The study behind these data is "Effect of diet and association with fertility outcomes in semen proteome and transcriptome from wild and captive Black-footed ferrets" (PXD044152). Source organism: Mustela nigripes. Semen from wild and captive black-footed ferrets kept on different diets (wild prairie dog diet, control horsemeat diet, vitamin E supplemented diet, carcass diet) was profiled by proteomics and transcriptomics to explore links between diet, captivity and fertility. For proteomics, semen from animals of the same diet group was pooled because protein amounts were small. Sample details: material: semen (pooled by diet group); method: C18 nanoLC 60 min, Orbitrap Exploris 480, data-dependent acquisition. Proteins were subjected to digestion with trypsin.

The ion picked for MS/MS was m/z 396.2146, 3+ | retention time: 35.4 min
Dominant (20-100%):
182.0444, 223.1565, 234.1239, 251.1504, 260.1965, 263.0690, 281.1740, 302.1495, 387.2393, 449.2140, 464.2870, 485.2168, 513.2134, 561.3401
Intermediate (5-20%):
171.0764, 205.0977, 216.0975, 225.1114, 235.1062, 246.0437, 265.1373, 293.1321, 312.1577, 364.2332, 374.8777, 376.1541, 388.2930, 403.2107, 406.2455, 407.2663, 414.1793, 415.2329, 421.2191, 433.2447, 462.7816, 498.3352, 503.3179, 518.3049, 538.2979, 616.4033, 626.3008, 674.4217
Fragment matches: y2 (260.1965); y3 (407.2663); y4 (464.2870); y5 (561.3401); y5 2+ (281.1740); y6 (674.4217); y7 2+ (406.2455); b2 (263.0690); b3 (376.1541); b4 (513.2134); b5 (626.3008); b3-CH4SO (312.1577); b4-CH4SO (449.2140); a4 (485.2168); GF internal (205.0977); LH-CO internal (223.1565); LH internal (251.1504); PGF internal (302.1495); LHL internal (364.2332); LPGF internal (415.2329)
Match: DM[Oxidation]LHLPGFLK
Conf.: 99%
Next best: none
Modified residues: oxidation on M2
Elemental formula: C55H87N13O14S
Intensity explained: 72%
Bonds covered: 7 of 9
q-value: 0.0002
Protein match: Transmembrane protein 190 (TMEM190, M3Y7X8)
Position in protein: 108-117
Neutral mass: 1185.622 Da
Order not shown by the fragments: D1-M2, L9-K10